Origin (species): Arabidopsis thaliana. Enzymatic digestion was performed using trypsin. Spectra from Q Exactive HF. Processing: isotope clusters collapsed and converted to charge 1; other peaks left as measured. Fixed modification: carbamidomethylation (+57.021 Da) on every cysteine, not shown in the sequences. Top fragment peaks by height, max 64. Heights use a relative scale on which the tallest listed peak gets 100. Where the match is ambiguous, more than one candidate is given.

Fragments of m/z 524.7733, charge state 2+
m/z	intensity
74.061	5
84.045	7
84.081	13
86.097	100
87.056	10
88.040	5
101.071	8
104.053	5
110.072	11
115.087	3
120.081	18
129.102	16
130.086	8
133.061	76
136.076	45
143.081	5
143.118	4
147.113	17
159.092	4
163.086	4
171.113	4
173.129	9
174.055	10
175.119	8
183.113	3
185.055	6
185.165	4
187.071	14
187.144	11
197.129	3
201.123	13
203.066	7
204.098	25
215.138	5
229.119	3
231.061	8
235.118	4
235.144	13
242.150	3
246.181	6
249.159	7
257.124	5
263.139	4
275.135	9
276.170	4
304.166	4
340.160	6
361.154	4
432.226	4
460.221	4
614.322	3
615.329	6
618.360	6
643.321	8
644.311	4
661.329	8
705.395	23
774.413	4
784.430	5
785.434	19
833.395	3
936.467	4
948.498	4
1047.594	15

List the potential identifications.
DDISCIVVK, secure, 98%

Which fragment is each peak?
L/I immonium	86.10
y6	705.40
y1	147.11
y1-H2O	129.10
K-NH3 immonium	84.08
b2	231.06
y1-NH3	130.09
a2	203.07
y5	618.36
y2	246.18
a1	88.04
internal SCIV	460.22
internal ISC	361.15

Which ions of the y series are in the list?
y1, y2, y5 and y6.